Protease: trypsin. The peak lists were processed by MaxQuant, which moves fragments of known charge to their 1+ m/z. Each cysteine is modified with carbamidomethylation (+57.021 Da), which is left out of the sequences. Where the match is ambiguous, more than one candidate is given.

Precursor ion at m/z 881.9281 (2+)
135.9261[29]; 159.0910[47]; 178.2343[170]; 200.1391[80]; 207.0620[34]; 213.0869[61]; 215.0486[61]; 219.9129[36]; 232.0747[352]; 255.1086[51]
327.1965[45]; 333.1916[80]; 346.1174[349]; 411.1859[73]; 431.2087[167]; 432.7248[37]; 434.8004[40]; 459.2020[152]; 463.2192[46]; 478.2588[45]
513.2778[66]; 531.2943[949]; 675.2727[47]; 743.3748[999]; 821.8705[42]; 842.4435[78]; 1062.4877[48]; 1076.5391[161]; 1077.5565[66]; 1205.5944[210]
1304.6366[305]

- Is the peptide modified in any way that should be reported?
  Nope.

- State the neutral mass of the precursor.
  The value is 1761.842 Da, the product of (m/z − 1.00728) and 2.

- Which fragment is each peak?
  - y2 +WK, 333.19
- y4 +PT, 531.29
- y6 +PD, 743.37
- y7 +V, 842.44
- y9 +SF, 1076.54
- y10 +E, 1205.59
- y11 +V, 1304.64
- b2 +AC, 232.07
- b3 +N, 346.12
- b4 +I, 459.20
- y4-H2O, 513.28
- a4, 431.21
- int(PD), 213.09
- int(PDPT), 411.19
- int(VESF), 463.22
- imm. W, 159.09

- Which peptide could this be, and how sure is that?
  ACNIVESFVPDPTWK, 99%

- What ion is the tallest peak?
  m/z 743.3748 is assigned as y6, that is, the last 6 residues (PDPTWK), charge 1+.

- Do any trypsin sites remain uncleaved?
  No missed sites.

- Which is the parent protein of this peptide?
  TNF receptor-associated factor 4 isoform X1 (LOC118267022, A0A9R0EIA8, Spodoptera frugiperda), residues 403 to 417 (not unique: other genes encoding it, 2).